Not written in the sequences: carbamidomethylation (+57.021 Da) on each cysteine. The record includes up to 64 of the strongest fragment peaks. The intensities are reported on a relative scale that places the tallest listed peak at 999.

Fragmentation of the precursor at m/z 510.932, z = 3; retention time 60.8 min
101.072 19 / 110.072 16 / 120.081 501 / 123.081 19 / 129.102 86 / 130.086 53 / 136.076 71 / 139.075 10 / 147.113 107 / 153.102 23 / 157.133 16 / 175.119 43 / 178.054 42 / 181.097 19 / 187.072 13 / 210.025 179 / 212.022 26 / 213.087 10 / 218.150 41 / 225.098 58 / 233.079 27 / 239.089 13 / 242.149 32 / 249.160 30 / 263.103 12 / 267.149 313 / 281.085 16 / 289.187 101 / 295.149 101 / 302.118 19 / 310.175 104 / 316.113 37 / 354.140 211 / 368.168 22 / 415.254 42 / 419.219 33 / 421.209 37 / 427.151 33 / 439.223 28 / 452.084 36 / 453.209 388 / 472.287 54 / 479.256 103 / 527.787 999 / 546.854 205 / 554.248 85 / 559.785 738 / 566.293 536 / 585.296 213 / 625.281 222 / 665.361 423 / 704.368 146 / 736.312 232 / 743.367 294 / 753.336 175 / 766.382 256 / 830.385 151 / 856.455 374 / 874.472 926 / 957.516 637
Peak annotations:
| m/z | ion |
|---|---|
| 101.072 | Imm-Q |
| 110.072 | Imm-H |
| 129.102 | y1-H2O |
| 130.086 | y1-NH3 |
| 136.076 | Imm-Y |
| 147.113 | y1 |
| 225.098 | b2 |
| 310.175 | y2 |
| 316.113 | internal ADE |
| 354.140 | b3 |
| 368.168 | y6-H2O 2+ |
| 421.209 | y3-H2O |
| 439.223 | y3 |
| 453.209 | b4 |
| 554.248 | y4 |
| 566.293 | b5 |
| 625.281 | y5 |
| 665.361 | b6 |
| 736.312 | y6-NH3 |
| 753.336 | y6 |
Best match: SHEVLVIQADEYK
How sure: very strong, 99%
Theoretical neutral mass: 1529.7726 Da | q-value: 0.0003 | From protein: Uncharacterized protein (CHLRE_10g459400v5, A8I0Y9) | Organism: Chlamydomonas reinhardtii

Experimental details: Species of origin: Chlamydomonas reinhardtii. Sample conditions: material: isolated lipid droplets; treatment: nitrogen starvation; genotype: wild type. Peptides were generated by digestion with trypsin. Run on Q Exactive HF.